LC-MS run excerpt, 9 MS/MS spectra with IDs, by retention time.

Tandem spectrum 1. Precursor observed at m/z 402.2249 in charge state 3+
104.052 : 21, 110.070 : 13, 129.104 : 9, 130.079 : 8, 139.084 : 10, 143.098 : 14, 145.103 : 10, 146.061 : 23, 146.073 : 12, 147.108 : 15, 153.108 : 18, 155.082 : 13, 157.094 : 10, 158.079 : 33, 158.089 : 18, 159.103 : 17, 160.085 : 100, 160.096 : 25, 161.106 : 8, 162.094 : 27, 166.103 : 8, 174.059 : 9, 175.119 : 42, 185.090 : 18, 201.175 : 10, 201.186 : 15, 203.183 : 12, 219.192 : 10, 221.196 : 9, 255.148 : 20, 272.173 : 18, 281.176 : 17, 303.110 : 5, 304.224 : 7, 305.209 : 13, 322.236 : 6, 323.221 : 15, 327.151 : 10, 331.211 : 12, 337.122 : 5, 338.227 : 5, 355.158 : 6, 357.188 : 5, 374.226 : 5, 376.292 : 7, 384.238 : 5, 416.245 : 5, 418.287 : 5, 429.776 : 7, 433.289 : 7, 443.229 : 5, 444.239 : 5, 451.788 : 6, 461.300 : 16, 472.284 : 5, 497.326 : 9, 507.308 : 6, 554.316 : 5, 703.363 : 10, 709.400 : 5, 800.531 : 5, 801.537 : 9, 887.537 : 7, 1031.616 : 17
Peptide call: [+42.0106]-METPK[+304.2054]PR (confidence 0.98)
Modifications: acetylation on the N-terminus and an iTRAQ 8-plex tag on K5
Protein match: Interferon regulatory factor 3 (Irf3, P70671)
Assignments:
  175.12 y1
  272.17 y2
  801.54 y4
  451.79 y5^2
  1031.62 y6
  174.06 b1
  255.15 y2-NH3
  507.31 y6-H2O^2
  146.06 a1
  104.05 immonium M

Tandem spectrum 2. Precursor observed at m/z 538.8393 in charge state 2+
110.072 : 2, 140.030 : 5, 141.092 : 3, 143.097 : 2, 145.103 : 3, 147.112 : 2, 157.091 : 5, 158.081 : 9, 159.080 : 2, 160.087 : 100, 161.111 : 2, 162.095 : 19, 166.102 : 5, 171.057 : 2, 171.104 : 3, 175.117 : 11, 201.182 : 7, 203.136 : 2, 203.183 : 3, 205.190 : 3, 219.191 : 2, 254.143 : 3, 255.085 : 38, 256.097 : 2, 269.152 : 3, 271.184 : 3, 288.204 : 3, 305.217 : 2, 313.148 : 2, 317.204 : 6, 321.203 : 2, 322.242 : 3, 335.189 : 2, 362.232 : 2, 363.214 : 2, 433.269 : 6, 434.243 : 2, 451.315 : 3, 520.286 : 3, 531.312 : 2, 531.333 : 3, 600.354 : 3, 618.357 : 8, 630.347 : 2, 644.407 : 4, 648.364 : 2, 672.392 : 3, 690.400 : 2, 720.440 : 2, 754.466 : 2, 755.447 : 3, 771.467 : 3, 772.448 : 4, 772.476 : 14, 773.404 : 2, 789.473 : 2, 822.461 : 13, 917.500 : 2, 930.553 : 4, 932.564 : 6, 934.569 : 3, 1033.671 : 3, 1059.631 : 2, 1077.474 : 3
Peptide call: [+304.2054]-QIGSVIR (confidence 0.90)
Modifications: an iTRAQ 8-plex tag on the N-terminus
Protein match: Stalled ribosome sensor GCN1 (Gcn1, E9PVA8)
Assignments:
  175.12 y1
  288.20 y2
  531.33 y5
  644.41 y6
  433.27 b1
  690.40 b4
  789.47 b5
  672.39 b4-H2O
  771.47 b5-H2O
  772.45 b5-NH3

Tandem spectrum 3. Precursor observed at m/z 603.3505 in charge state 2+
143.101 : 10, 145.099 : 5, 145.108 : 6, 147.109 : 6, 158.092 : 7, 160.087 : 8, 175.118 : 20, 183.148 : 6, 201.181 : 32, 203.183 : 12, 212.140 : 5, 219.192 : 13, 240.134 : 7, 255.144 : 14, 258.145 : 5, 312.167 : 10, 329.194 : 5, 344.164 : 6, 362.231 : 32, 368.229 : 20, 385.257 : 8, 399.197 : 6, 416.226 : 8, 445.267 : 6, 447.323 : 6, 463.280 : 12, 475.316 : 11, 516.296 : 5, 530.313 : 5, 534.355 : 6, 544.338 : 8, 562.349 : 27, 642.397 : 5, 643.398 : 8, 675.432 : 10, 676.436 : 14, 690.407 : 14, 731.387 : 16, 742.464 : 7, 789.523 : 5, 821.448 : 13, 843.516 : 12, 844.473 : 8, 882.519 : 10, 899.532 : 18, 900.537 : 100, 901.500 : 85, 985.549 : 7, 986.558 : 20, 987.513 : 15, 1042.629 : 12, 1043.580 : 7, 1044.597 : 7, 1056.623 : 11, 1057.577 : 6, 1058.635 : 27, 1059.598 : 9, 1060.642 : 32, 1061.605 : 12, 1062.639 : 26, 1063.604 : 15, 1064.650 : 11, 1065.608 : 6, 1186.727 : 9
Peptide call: [+304.2054]-GISQMPLR (confidence 0.99)
Modifications: an iTRAQ 8-plex tag on the N-terminus
Protein match: Bifunctional purine biosynthesis protein ATIC (Atic, Q9CWJ9)
Assignments:
  175.12 y1
  385.26 y3
  516.30 y4
  731.39 y6
  844.47 y7
  362.23 b1
  475.32 b2
  562.35 b3
  690.41 b4
  821.45 b5
  158.09 y1-NH3
  368.23 y3-NH3
  544.34 b3-H2O
  447.32 a2
  534.36 a3

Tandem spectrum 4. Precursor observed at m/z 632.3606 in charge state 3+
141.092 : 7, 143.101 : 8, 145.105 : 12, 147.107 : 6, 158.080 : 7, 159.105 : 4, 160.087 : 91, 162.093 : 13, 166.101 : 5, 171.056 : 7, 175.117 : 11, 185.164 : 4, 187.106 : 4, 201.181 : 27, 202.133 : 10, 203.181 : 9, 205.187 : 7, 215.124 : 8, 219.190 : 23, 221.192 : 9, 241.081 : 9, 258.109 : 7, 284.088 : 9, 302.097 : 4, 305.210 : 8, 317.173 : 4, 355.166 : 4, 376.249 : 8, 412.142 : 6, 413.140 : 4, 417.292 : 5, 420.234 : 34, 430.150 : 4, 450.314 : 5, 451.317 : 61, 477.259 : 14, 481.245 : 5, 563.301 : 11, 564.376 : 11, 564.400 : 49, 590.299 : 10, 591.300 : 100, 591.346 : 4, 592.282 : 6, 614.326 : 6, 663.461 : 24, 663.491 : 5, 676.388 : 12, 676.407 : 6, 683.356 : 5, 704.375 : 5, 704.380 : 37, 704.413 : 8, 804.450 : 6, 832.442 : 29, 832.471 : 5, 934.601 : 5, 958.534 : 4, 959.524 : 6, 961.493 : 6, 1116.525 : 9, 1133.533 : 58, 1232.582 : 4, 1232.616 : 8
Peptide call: [+304.2054]-DGNIQEGDVVLK[+304.2054] (confidence 0.99)
Modifications: an iTRAQ 8-plex tag on the N-terminus and an iTRAQ 8-plex tag on K12
Protein match: Tight junction protein 1 (Tjp1, P39447)
Assignments:
  451.32 y1
  564.40 y2
  663.46 y3
  934.60 y6
  420.23 b1
  477.26 b2
  591.30 b3
  704.38 b4
  832.44 b5
  961.49 b6
  1133.53 b8
  1232.62 b9
  1116.53 b8-NH3
  563.30 a3
  676.39 a4
  804.45 a5
  258.11 internal QE
  284.09 internal EGD-H2O
  302.10 internal EGD
  305.21 whole tag

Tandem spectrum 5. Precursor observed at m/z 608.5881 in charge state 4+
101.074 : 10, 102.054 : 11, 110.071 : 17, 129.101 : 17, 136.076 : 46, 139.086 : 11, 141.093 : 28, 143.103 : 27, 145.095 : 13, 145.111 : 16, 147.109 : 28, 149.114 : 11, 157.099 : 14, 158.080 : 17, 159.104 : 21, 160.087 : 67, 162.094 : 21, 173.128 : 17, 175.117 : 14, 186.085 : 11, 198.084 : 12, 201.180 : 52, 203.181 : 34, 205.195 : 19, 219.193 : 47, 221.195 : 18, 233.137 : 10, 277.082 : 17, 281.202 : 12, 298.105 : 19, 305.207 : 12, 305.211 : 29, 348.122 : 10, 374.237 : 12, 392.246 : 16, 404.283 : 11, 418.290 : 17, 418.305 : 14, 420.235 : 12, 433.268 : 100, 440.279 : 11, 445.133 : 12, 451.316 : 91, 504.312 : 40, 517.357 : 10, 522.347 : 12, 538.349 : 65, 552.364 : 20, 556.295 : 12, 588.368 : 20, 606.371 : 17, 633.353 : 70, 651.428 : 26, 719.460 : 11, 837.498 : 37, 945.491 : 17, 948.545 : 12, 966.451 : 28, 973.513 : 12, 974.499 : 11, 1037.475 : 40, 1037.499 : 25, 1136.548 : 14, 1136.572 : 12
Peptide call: [+304.2054]-SITIANQTNC[+57.0215]PLYVTK[+304.2054] (confidence 0.90)
Modifications: an iTRAQ 8-plex tag on the N-terminus, carbamidomethylation on C10 and an iTRAQ 8-plex tag on K16
Protein match: Dihydropyrimidinase-related protein 2 (Dpysl2, O08553)
Assignments:
  451.32 y1
  552.36 y2
  651.43 y3
  392.25 b1
  606.37 b3
  719.46 b4
  504.31 y6-NH3^2
  588.37 b3-H2O
  136.08 immonium Y
  305.21 whole tag

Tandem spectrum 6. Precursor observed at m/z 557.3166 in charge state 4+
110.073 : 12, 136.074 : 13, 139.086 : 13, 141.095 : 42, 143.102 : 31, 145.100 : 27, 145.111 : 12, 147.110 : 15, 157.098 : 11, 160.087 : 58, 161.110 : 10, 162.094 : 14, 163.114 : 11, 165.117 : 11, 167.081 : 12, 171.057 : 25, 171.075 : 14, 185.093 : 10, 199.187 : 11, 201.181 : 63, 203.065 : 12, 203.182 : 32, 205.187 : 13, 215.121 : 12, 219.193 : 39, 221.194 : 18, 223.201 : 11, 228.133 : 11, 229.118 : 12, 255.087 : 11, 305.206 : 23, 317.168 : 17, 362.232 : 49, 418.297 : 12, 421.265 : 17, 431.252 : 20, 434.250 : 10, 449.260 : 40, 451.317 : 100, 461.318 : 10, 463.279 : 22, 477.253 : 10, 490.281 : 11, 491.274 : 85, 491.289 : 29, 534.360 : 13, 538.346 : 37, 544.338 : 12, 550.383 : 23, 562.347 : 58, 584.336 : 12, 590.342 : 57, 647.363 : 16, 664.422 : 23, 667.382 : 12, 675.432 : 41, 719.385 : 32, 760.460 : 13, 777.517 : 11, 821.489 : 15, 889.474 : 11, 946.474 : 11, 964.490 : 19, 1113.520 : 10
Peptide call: [+304.2054]-GEVETSGIGDSILNVK[+304.2054] (confidence 0.99)
Modifications: an iTRAQ 8-plex tag on the N-terminus and an iTRAQ 8-plex tag on K16
Protein match: Zinc finger CCCH domain-containing protein 11A (Zc3h11a, Q6NZF1)
Assignments:
  451.32 y1
  550.38 y2
  664.42 y3
  777.52 y4
  362.23 b1
  491.27 b2
  590.34 b3
  719.39 b4
  964.49 b7
  946.47 b7-H2O
  463.28 a2
  562.35 a3
  228.13 internal GIG

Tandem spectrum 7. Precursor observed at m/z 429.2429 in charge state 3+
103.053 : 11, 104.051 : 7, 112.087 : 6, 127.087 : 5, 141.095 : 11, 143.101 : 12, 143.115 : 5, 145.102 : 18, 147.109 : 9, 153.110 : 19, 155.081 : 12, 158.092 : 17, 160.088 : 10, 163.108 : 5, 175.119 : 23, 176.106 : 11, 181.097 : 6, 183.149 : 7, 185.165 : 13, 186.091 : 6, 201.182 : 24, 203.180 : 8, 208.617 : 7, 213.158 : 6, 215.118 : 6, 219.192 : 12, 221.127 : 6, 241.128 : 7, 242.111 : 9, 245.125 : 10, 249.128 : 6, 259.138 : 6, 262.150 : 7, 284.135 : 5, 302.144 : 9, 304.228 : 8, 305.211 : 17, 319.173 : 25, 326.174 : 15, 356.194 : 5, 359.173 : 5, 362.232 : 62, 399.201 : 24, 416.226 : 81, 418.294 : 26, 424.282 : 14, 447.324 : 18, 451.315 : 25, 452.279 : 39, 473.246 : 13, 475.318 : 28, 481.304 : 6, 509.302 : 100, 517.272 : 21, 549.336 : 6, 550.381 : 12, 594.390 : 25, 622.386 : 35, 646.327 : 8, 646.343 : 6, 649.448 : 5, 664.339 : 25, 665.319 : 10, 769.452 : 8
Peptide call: [+304.2054]-FGLFTPGSR (confidence 0.99)
Modifications: an iTRAQ 8-plex tag on the N-terminus
Protein match: Oxygen-dependent coproporphyrinogen-III oxidase, mitochondrial (Cpox, P36552)
Assignments:
  175.12 y1
  262.15 y2
  319.17 y3
  160.09 y3^2
  416.23 y4
  208.62 y4^2
  517.27 y5
  259.14 y5^2
  664.34 y6
  452.28 b1
  509.30 b2
  622.39 b3
  769.45 b4
  158.09 y1-NH3
  245.13 y2-NH3
  302.14 y3-NH3
  399.20 y4-NH3
  646.33 y6-H2O
  424.28 a1
  481.30 a2
  594.39 a3
  127.09 internal PG-CO
  155.08 internal PG
  242.11 internal PGS
  112.09 immonium R-NH3
  305.21 whole tag

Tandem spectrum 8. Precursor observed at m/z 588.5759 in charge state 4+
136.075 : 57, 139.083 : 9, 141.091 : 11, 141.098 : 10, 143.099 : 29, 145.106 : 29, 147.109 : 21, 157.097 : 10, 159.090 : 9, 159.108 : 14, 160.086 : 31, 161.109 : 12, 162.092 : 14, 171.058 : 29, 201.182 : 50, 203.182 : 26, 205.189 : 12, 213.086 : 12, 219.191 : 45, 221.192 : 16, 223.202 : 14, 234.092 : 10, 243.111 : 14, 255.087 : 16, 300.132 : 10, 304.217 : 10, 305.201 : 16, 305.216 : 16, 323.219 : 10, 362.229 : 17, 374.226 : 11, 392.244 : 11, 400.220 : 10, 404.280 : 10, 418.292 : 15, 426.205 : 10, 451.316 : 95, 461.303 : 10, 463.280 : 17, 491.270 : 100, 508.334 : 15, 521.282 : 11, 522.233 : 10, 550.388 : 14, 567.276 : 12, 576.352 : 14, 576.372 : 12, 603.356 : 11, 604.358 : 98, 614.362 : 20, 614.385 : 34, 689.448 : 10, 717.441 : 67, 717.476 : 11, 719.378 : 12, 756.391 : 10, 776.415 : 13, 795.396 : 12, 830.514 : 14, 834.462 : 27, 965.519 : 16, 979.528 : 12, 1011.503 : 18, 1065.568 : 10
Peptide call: [+304.2054]-GEILIGGQNVTMGYYK[+304.2054] (confidence 0.99)
Modifications: an iTRAQ 8-plex tag on the N-terminus and an iTRAQ 8-plex tag on K16
Protein match: Fatty acid CoA ligase Acsl3 (Acsl3, Q9CZW4)
Assignments:
  451.32 y1
  614.39 y2
  834.46 y4
  965.52 y5
  362.23 b1
  491.27 b2
  604.36 b3
  717.44 b4
  830.51 b5
  463.28 a2
  576.37 a3
  689.45 a4
  300.13 internal GQN
  136.08 immonium Y

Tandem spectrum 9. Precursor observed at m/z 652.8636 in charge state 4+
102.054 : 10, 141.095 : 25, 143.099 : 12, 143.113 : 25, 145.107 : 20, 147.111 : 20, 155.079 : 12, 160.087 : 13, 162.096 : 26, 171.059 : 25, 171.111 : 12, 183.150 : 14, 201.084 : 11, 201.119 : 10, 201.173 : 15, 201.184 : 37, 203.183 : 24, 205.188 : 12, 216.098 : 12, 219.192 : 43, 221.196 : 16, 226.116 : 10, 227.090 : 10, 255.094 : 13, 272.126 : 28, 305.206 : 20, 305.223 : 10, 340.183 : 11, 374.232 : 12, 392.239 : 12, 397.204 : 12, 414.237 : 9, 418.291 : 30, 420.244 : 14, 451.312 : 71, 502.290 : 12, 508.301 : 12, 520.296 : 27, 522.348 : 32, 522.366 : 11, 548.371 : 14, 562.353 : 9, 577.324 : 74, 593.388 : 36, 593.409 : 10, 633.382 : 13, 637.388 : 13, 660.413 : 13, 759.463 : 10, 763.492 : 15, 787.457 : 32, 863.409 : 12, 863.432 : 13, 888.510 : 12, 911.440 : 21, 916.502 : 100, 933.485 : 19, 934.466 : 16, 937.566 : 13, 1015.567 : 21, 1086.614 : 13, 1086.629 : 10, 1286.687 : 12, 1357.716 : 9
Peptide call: [+304.2054]-SQGPLEVAEAAVSQSSGLAAK[+304.2054] (confidence 0.99)
Modifications: an iTRAQ 8-plex tag on the N-terminus and an iTRAQ 8-plex tag on K21
Protein match: Core histone macro-H2A.2 (Macroh2a2, Q8CCK0)
Assignments:
  451.31 y1
  522.35 y2
  593.39 y3
  763.49 y5
  937.57 y7
  392.24 b1
  520.30 b2
  577.32 b3
  787.46 b5
  916.50 b6
  1015.57 b7
  1086.61 b8
  1286.69 b10
  1357.72 b11
  502.29 b2-H2O
  759.46 a5
  340.18 internal PLE
  397.20 internal GPLE
  102.05 immonium E

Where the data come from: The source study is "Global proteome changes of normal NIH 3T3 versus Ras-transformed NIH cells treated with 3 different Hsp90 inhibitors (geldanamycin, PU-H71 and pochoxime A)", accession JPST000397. Biological source: Mus musculus. Sample details: material: cultured fibroblast cells; time: 24 h treatment; medium: DMEM with 10% fetal bovine serum; mixed in run: normal NIH-3T3 and Ras-transformed NIH-3T3 cells treated with vehicle (DMSO), geldanamycin, PU-H71 or pochoxime A. Enzyme used for proteolysis: trypsin. Instrument | TripleTOF 5600.